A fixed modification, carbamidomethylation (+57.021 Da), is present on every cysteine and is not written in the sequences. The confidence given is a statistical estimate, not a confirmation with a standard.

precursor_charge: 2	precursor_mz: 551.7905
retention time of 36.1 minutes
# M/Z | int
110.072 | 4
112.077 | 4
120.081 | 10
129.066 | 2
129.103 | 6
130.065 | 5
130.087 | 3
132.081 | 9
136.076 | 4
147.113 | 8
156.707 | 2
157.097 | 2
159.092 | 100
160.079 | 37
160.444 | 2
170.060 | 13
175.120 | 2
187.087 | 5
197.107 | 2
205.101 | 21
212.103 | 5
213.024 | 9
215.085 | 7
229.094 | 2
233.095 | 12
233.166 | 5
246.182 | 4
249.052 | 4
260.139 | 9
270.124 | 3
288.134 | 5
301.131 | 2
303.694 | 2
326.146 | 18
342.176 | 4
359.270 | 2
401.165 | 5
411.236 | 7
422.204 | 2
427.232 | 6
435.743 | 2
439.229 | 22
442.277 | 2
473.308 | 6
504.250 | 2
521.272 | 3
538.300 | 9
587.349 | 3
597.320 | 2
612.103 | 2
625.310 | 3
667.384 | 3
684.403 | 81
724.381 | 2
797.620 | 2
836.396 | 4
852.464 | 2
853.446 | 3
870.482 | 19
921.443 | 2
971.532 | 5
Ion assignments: 147.113 (y1) | 246.182 (y2) | 359.270 (y3) | 473.308 (y4) | 587.349 (y5) | 684.403 (y6) | 870.482 (y7) | 435.743 (y7^2) | 971.532 (y8) | 233.095 (b2) | 129.103 (y1-H2O) | 130.087 (y1-NH3) | 667.384 (y6-NH3) | 853.446 (y7-NH3) | 427.232 (y7-NH3^2) | 215.085 (b2-H2O) | 401.165 (b3-H2O) | 205.101 (a2) | 212.103 (int PN) | 229.094 (int NN) | 260.139 (int TW-CO) | 270.124 (int TW-H2O) | 288.134 (int TW) | 326.146 (int PNN) | 342.176 (int NNI) | 439.229 (int PNNI) | 538.300 (int PNNIV) | 159.092 (immonium W)
Top candidate: MTWPNNIVK, probability 99%
Mass error: +2.1 ppm; Intensity explained: 70%; Protein match: Set1/Ash2 histone methyltransferase complex subunit ASH2 (ASH2L, Q9UBL3); Residues: 217-225; Observed mass: 1101.566 Da

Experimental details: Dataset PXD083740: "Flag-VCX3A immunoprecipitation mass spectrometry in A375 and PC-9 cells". The sample derives from Homo sapiens. The study identifies proteins associated with VCX3A in the nuclei of A375 melanoma and PC-9 lung adenocarcinoma cells. Cells carrying a doxycycline-inducible 3xFlag-VCX3A construct were grown with or without doxycycline, and the uninduced samples served as matched anti-Flag immunoprecipitation controls. Nuclear extracts by sequential fractionation, anti-Flag immunoprecipitation with Protein A/G beads, acid elution, trypsin digestion; label-free DDA LC-MS/MS on Q Exactive HF Orbitrap. The sample: material: nuclear extract; genotype: doxycycline-inducible 3xFlag-VCX3A; extract: anti-Flag immunoprecipitate. Proteins were cut into peptides with trypsin. Mass spectrometer: Q Exactive HF. Fragmentation method: HCD.